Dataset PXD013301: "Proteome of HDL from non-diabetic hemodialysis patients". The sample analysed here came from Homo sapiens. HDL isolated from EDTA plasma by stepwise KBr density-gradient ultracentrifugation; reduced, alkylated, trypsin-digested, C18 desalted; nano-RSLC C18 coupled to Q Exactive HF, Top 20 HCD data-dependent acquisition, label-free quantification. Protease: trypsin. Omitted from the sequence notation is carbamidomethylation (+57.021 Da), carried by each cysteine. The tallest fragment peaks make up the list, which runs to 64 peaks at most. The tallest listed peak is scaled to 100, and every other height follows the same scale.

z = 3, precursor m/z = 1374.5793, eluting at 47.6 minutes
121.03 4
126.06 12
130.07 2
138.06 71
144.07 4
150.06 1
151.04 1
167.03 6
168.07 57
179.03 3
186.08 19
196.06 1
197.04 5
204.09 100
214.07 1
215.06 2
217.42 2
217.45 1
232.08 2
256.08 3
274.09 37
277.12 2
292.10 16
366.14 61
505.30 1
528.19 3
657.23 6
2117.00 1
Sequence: not identified